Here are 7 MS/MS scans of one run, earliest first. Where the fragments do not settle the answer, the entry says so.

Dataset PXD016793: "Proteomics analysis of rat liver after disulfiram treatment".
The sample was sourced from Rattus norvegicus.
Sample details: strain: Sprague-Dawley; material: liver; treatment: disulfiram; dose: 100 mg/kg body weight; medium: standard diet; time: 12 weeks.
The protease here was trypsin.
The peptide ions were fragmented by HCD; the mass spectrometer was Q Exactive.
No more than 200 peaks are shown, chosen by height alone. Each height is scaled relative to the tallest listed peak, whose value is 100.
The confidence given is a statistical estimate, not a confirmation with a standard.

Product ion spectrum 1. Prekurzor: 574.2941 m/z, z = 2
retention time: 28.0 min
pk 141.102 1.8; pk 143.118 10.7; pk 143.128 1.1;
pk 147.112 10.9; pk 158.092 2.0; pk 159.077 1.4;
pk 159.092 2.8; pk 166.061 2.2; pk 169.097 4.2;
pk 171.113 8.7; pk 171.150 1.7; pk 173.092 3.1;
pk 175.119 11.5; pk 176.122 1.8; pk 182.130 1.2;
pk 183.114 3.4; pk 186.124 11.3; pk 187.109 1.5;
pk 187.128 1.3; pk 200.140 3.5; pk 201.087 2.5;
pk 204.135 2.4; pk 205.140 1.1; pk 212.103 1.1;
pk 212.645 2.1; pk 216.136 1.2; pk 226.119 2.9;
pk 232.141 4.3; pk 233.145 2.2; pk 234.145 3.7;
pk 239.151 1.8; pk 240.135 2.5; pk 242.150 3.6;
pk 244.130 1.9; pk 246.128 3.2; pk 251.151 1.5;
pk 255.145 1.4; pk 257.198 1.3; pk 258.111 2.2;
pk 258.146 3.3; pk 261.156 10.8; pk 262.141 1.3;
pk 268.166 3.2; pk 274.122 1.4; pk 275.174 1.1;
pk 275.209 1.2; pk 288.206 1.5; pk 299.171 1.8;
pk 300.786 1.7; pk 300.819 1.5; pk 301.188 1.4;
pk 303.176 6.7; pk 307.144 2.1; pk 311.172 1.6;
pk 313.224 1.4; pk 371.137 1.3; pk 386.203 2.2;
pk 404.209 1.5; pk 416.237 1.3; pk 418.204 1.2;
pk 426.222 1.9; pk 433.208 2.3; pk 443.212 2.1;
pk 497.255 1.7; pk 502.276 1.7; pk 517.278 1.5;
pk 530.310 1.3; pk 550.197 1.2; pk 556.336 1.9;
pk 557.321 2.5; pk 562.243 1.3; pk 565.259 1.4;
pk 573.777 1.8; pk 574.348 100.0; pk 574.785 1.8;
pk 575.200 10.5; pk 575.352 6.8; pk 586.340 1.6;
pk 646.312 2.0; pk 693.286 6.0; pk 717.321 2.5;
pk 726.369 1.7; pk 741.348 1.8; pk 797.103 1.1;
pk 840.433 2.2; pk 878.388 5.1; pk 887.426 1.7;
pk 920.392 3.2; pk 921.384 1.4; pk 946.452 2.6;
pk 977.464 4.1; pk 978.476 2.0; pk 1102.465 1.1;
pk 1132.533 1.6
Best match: AVVK(+57.02)MEGDNK
Confidence: favoured, 75%
Competing matches: something unlisted (outside chance, 25%)
Observed mass: 1146.574 Da
Fragment matches:
y1: 147.112
y2: 261.156
a2: 143.118
b2: 171.113
y6: 693.286
y7: 878.388
y8: 977.464
y4: 433.208
y2-NH3: 244.130
b8: 887.426
b5: 586.340
y5: 562.243

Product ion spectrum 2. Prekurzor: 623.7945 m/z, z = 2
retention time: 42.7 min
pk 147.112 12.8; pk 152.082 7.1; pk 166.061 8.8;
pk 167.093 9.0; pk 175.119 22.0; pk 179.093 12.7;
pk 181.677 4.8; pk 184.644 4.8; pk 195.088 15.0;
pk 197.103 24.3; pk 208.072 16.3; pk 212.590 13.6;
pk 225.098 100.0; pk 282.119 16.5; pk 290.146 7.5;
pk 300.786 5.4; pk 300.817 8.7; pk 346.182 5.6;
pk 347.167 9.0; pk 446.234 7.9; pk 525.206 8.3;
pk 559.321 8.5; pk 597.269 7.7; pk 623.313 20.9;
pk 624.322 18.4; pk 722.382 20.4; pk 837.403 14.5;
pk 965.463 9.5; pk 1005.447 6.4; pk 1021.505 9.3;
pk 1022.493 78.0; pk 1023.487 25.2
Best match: SHGQDYLVGN(+0.98)R
Confidence: secure, 98%
Calculated mass: 1245.5738 Da
Share of listed intensity explained: 70%
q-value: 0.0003
Observed mass: 1245.574 Da
Order not shown by the fragments: S1-H2
Fragment matches:
b2: 225.098
y9: 1022.493
y9 isotope: 1023.487
a2: 197.103
y1: 175.119
y6: 722.382
b3: 282.119
internal HG: 195.088
y7: 837.403
y8: 965.463
internal HG-CO: 167.093
y3: 347.167
y5: 559.321
b5: 525.206
y4: 446.234
y2: 290.146

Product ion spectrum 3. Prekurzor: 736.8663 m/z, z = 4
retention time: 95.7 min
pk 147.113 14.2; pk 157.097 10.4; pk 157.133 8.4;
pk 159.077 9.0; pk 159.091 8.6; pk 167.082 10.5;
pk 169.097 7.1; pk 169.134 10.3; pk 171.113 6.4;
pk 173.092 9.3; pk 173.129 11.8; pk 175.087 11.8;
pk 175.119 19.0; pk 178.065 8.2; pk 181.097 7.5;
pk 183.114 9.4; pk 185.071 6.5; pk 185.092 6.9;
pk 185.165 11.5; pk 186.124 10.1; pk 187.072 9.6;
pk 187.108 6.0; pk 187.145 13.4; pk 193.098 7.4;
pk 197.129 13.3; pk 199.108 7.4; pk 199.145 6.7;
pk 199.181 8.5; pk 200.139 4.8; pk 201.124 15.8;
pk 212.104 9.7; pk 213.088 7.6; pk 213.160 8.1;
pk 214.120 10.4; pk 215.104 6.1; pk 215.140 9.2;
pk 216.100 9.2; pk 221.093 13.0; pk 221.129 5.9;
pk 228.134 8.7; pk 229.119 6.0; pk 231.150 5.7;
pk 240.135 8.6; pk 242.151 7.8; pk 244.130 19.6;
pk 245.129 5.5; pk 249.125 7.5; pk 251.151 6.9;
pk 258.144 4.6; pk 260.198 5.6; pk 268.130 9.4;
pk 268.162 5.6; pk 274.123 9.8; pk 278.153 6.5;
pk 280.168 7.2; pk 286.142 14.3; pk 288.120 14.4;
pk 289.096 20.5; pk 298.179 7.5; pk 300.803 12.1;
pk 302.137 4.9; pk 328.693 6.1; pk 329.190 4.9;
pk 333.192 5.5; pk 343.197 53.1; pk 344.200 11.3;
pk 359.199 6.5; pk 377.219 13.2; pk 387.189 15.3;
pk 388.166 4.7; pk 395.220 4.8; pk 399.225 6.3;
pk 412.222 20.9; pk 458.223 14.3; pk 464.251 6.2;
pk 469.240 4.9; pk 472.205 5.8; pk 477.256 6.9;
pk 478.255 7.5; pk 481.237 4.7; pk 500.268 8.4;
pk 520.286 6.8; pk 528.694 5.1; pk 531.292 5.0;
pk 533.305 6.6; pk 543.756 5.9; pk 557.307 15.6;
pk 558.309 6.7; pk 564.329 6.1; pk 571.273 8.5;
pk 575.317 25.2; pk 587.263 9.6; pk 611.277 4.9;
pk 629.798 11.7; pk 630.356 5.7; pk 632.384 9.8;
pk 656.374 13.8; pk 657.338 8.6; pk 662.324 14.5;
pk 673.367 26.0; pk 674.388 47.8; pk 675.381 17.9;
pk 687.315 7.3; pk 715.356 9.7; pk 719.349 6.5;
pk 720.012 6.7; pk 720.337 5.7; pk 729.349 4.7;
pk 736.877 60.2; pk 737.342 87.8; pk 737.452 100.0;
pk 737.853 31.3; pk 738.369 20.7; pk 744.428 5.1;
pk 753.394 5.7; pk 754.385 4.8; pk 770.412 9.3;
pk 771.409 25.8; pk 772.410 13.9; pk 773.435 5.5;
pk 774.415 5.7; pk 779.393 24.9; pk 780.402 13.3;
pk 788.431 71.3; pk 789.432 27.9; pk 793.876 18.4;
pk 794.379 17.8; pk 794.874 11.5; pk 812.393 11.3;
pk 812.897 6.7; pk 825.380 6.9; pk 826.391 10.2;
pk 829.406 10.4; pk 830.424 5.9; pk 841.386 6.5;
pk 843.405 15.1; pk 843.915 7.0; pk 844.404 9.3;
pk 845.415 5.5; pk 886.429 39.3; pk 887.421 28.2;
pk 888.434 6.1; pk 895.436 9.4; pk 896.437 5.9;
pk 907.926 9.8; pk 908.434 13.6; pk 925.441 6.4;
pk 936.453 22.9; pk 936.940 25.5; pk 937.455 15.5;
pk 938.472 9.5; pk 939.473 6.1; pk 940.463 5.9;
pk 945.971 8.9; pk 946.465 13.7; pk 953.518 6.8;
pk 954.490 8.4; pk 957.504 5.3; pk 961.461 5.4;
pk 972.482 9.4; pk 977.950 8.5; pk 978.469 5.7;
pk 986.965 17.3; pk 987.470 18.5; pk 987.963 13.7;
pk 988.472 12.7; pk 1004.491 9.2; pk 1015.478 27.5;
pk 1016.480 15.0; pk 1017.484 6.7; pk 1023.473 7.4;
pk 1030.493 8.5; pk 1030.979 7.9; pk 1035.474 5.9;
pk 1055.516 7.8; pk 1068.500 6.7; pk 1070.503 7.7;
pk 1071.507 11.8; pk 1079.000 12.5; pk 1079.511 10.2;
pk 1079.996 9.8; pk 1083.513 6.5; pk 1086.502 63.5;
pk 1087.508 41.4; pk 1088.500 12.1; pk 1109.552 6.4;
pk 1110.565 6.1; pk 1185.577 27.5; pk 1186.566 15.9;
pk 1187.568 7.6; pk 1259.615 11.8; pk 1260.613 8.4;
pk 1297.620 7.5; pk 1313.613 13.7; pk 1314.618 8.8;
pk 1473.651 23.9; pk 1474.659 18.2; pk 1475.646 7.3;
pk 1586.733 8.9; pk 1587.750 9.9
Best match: KTFPTVNPSTGEVIC(+57.02)QVAEGNKEDVD(-18.01)K
Confidence: probable, 85%
Competing matches: something unlisted (outside chance, 15%)
Calculated mass: 2943.4284 Da
Share of listed intensity explained: 52%
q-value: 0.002
Source protein: Aldehyde dehydrogenase, mitochondrial (Aldh2, P11884)
Species: Rattus norvegicus
Observed mass: 2943.436 Da
Order not shown by the fragments: K1-F3, P4-T5
Fragment matches:
b7: 788.431
y10: 1086.502
y3: 343.197
b6: 674.388
y10 isotope: 1087.508
y8: 886.429
b7 isotope: 789.432
y11: 1185.577
y9: 1015.478
b7-NH3: 771.409
b5: 575.317
y13: 1473.651
y17(2+): 936.453
internal C(+57.02)Q: 289.096
y2: 244.130
y18(2+) isotope: 987.470
y14(2+): 793.876
y13 isotope: 1474.659
y14(2+) isotope: 794.379
y18(2+): 986.965
internal TV: 201.124
b5-H2O: 557.307
internal TGEV: 387.189
y15(2+): 843.405
y9 isotope: 1016.480
internal TGE: 288.120
y4: 458.223
y1: 147.113
b7-NH3 isotope: 772.410
b6-H2O: 656.374
y12: 1313.613
y18(2+) 2nd isotope: 987.963
y16(2+) isotope: 908.434
b3: 377.219
y18(2+) 3rd isotope: 988.472
y20(2+): 1079.000
internal TV-CO: 173.129
b12: 1259.615
internal VI-CO: 185.165
y14(2+) 2nd isotope: 794.874
y7-NH3: 812.393
y3 isotope: 344.200
internal PS-H2O: 167.082
internal PS-CO: 157.097
internal VN: 214.120
y7: 829.406
y20(2+) isotope: 1079.511
internal VN-CO: 186.124
y16(2+): 907.926
internal IC(+57.02): 274.123
internal NP: 212.104
y6: 715.356
internal GE: 187.072
y5: 587.263
internal TV-H2O: 183.114
b7-H2O: 770.412
internal TG: 159.077
y14: 1586.733
y12 isotope: 1314.618
internal QV: 228.134
internal KE-H2O: 240.135
y18-H2O(2+): 977.950
y19(2+): 1030.493
internal PSTGEV: 571.273
b9-H2O: 954.490
b12 isotope: 1260.613
internal VI: 213.160
y20-NH3(2+): 1070.503
internal PT-H2O: 181.097
internal TF: 249.125
b9-NH3(2+): 478.255
internal PT: 199.108
y19(3+): 687.315
internal PS: 185.092
y10-H2O: 1068.500
y9 2nd isotope: 1017.484
b5-H2O isotope: 558.309
internal VA: 171.113
internal GEVI: 399.225
internal DV: 215.104
b6-H2O(2+): 328.693
internal EV: 229.119
internal DV-CO: 187.108
internal TF-CO: 221.129
y10(2+): 543.756
internal PSTGE: 472.205
y18-NH3(2+): 978.469
internal FP: 245.129
b6-NH3(2+): 329.190
internal QV-CO: 200.139
internal C(+57.02)QV: 388.166
internal KE: 258.144

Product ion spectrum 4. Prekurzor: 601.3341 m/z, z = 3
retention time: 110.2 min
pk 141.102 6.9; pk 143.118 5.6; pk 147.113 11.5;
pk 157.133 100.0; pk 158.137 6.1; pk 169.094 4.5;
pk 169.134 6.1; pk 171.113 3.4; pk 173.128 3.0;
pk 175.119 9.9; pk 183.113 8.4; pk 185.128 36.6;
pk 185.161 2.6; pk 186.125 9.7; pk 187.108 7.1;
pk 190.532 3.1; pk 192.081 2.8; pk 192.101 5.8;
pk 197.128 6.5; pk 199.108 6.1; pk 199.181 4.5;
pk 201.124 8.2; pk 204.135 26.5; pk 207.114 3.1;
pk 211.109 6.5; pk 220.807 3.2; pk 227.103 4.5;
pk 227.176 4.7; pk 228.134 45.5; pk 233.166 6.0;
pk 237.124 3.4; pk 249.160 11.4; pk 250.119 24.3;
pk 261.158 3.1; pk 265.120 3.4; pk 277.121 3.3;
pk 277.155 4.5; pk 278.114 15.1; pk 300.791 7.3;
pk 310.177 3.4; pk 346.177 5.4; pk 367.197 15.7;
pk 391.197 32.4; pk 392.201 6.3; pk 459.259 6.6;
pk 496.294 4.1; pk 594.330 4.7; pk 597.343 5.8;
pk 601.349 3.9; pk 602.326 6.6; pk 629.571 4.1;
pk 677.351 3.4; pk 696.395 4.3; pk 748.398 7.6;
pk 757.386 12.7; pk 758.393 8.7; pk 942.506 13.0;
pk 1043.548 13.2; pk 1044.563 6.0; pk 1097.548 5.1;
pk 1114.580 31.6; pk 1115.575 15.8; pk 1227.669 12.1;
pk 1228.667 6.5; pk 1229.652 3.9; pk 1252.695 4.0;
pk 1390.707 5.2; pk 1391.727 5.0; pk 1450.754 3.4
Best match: AILNYIATK(+57.02)YNLYGK
Confidence: probable, 90%
Calculated mass: 1800.9774 Da
Share of listed intensity explained: 70%
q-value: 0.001
Observed mass: 1800.980 Da
Order not shown by the fragments: A1-I2, L3-Y5, N11-L12
Fragment matches:
a2: 157.133
internal LN: 228.134
b2: 185.128
internal LNY: 391.197
y9: 1114.580
y2: 204.135
internal NY-CO: 250.119
y9 isotope: 1115.575
y3: 367.197
internal NY: 278.114
y8: 1043.548
y7: 942.506
y6: 757.386
y10: 1227.669
y1: 147.113
internal YI-CO: 249.160
y2-H2O: 186.125
y6 isotope: 758.393
y2-NH3: 187.108
y10 isotope: 1228.667
internal LNY isotope: 392.201
a2 isotope: 158.137
y9-NH3: 1097.548
internal IL: 227.176
y5: 594.330
internal YI: 277.155
internal IL-CO: 199.181

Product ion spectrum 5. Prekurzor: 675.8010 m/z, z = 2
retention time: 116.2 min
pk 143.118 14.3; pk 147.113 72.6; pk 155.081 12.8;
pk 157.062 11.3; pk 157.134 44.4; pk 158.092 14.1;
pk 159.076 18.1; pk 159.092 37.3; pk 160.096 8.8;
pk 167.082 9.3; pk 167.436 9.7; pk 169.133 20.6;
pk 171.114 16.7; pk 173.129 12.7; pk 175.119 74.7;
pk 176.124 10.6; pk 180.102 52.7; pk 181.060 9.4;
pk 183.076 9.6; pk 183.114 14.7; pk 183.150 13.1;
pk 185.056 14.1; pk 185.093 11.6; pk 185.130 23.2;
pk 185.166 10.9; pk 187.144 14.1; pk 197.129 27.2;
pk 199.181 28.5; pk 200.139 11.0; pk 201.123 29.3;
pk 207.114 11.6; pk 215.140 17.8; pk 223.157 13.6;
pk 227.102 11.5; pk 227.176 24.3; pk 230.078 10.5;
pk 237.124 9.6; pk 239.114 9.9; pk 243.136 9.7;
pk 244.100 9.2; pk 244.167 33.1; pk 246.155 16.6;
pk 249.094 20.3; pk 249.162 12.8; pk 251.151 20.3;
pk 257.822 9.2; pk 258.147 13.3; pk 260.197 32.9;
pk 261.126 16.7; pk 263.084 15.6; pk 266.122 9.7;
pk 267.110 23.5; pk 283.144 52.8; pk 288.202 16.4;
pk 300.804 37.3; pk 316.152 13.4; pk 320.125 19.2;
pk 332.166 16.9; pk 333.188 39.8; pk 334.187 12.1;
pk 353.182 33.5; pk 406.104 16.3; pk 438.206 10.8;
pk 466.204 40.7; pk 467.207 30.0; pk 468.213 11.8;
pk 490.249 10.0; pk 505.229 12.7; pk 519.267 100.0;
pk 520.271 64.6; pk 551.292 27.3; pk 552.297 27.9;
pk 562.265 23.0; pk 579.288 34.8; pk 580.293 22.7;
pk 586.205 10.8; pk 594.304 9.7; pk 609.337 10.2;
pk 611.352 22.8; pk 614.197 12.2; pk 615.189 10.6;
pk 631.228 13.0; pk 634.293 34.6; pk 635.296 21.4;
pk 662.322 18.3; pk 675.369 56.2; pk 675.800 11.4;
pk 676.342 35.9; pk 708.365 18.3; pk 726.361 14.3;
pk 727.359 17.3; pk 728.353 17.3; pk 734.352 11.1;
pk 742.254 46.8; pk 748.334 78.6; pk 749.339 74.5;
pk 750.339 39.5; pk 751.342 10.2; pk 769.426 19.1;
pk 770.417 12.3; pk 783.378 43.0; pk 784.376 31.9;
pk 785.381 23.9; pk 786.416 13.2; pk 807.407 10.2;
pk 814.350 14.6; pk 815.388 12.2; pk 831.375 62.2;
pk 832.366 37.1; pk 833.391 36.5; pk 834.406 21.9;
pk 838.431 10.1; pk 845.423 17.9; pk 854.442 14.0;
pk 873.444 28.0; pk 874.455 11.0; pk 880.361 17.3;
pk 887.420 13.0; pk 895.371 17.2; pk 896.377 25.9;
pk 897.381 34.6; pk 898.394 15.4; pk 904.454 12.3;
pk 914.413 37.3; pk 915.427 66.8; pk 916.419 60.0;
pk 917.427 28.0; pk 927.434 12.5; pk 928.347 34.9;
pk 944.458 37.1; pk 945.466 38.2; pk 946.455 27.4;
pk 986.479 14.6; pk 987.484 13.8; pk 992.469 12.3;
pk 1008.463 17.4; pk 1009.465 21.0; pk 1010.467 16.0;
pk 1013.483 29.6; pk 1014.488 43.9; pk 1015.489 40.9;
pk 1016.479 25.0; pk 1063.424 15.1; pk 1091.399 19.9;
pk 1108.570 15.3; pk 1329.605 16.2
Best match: C(+39.99)FDAHQWYLK
Confidence: outside chance, 35%
Competing matches: something unlisted (favoured, 65%)
Observed mass: 1349.587 Da
Fragment matches:
y1: 147.113
b6: 742.254
W immonium: 159.092
b7: 928.347
y2: 260.197
b8: 1091.399
b3: 406.104
a2: 263.084
b5: 614.197
prec(2+): 675.800
a5: 586.205
y4: 609.337
W immonium isotope: 160.096

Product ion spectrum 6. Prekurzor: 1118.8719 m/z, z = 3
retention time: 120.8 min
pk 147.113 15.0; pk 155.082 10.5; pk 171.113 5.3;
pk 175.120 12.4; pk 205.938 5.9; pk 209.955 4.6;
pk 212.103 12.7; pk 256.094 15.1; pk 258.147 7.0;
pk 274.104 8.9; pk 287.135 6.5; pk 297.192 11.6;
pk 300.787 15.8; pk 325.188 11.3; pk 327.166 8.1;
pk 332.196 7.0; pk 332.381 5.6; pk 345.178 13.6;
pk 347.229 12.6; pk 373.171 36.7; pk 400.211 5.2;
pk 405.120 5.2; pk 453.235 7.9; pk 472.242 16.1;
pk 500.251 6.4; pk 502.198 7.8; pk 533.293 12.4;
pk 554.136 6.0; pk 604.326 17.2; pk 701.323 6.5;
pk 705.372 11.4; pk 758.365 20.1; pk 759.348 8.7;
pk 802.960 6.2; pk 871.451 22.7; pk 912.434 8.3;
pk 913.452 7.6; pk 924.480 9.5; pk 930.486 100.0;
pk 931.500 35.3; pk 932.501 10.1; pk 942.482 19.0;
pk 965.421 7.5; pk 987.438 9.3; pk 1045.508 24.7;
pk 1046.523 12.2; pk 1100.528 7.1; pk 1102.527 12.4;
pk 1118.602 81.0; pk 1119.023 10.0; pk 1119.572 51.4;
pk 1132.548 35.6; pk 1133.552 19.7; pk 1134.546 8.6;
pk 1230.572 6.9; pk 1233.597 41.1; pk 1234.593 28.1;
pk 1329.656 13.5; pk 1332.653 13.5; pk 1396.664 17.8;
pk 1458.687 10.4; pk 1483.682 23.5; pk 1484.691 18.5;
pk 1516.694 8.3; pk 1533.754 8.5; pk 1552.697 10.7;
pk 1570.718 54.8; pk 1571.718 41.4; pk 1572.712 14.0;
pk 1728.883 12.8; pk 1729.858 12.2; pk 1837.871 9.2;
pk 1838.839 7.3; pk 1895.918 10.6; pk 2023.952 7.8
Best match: DTGVVSQALAC(+57.02)QVEGPGISSYTSDPTQAGESLK via the M+2 peak
Confidence: secure, 99%
Calculated mass: 3351.5776 Da
Share of listed intensity explained: 64%
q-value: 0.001
Source protein: Ectonucleoside triphosphate diphosphohydrolase 8 (Entpd8, Q5DRK1)
Species: Rattus norvegicus
Observed mass: 3353.594 Da (M+2 peak)
Order not shown by the fragments: D1-G3, S6-A8, P16-I18, P25-Q27, G29-E30, S31-L32
Fragment matches:
y9: 930.486
y15: 1570.718
y15 isotope: 1571.718
y12: 1233.597
b4: 373.171
y11: 1132.548
y12 isotope: 1234.593
y10: 1045.508
y14: 1483.682
b9: 871.451
b8: 758.365
y11 isotope: 1133.552
b10: 942.482
y14 isotope: 1484.691
y13: 1396.664
y6: 604.326
b5: 472.242
b3-H2O: 256.094
y1: 147.113
y15 2nd isotope: 1572.712
a4: 345.178
b13: 1329.656
internal GPG: 212.103
y3: 347.229
b11: 1102.527
y5: 533.293
internal GPGI: 325.188
y15-H2O: 1552.697
internal GP: 155.082
b14: 1458.687
b10-H2O: 924.480
y18: 1837.871
b3: 274.104
y11 2nd isotope: 1134.546
internal PTQ: 327.166
y20: 2023.952
y9-NH3: 913.452
y5-H2O(2+): 258.147
b12: 1230.572
internal SQA: 287.135
internal GI: 171.113

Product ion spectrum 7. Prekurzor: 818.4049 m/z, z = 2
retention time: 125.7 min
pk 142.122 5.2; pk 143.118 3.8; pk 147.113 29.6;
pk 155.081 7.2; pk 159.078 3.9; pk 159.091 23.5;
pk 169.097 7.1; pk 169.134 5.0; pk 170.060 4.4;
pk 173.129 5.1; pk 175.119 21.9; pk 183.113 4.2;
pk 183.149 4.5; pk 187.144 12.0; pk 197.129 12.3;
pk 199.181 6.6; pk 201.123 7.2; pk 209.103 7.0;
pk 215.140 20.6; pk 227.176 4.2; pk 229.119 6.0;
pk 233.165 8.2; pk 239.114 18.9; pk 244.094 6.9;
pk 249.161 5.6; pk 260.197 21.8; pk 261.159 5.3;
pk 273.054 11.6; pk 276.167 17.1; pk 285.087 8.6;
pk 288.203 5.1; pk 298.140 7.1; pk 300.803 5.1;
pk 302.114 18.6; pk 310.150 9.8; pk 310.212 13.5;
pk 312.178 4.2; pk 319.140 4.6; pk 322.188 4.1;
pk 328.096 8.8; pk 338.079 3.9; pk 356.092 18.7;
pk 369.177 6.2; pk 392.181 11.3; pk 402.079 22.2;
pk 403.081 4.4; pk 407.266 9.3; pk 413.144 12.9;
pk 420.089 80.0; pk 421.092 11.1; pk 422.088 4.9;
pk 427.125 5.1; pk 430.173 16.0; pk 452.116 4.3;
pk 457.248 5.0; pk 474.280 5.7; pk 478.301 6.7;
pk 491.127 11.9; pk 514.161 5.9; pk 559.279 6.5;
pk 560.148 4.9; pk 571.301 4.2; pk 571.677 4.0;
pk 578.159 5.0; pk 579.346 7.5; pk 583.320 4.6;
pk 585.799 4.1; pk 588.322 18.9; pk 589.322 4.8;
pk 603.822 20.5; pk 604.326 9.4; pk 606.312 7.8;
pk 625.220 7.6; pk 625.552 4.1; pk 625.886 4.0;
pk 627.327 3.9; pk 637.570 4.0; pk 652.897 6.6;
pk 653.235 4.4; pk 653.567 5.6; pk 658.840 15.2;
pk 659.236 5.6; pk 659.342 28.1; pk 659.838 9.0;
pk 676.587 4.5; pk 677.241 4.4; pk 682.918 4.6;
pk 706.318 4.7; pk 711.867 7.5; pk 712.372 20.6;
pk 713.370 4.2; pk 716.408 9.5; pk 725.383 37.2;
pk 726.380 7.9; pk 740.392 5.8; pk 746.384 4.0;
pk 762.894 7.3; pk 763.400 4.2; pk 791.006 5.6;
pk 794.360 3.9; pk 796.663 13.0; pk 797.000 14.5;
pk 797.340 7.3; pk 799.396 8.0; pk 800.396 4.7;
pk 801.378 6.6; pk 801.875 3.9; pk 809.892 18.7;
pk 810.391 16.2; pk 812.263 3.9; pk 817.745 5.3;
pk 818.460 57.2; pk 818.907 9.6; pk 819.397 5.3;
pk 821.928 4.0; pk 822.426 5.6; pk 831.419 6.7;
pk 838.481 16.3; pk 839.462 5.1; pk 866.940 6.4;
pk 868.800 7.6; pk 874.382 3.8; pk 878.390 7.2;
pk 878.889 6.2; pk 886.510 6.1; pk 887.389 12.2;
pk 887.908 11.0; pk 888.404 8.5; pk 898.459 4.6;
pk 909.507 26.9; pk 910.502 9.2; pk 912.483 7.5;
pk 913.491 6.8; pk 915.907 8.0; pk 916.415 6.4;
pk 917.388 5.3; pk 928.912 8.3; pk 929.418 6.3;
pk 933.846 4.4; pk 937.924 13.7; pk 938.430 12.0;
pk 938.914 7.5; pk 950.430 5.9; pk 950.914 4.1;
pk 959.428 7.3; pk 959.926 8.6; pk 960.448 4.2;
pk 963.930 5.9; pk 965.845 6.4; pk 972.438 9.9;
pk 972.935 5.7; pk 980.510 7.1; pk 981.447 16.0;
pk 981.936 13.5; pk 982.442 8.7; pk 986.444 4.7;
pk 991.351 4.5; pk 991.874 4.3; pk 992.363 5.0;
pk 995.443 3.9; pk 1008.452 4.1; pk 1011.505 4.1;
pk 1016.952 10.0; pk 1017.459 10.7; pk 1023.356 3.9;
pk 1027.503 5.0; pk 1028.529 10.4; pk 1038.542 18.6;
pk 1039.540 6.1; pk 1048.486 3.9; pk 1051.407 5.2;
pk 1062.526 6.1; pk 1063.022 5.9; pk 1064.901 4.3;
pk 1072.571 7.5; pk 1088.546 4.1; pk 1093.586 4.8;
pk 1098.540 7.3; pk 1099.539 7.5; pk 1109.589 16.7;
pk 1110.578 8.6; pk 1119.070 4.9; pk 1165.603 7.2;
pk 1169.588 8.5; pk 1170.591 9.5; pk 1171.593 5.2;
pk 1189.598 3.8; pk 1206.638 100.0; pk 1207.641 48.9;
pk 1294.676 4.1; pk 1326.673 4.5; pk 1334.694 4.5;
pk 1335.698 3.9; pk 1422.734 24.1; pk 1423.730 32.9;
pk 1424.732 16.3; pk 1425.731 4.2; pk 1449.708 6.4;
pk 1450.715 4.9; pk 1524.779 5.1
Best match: WDQPAEAIHNWIR
Confidence: secure, 99%
Calculated mass: 1634.7954 Da
Share of listed intensity explained: 28%
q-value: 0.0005
Observed mass: 1634.795 Da
Order not shown by the fragments: A7-I8
Fragment matches:
y10: 1206.638
y10 isotope: 1207.641
y5: 725.383
y11-NH3(2+): 659.342
y7: 909.507
W immonium: 159.091
y1: 175.119
y10(2+): 603.822
y4: 588.322
prec-NH3(2+): 809.892
b2: 302.114
y8: 1038.542
y9: 1109.589
prec-NH3(2+) isotope: 810.391
b3: 430.173
y11-H2O(2+): 658.840
b3-NH3: 413.144
y10(2+) isotope: 604.326
y11-NH3(2+) isotope: 659.838
y5 isotope: 726.380
internal PAE: 298.140
y12: 1449.708
internal PAEA: 369.177
y8 isotope: 1039.540
y3: 474.280
y2: 288.203
y12 isotope: 1450.715
y4 isotope: 589.322
y11: 1334.694
y4-NH3: 571.301
internal AIH: 322.188
b9: 1048.486
y11 isotope: 1335.698
y10-NH3: 1189.598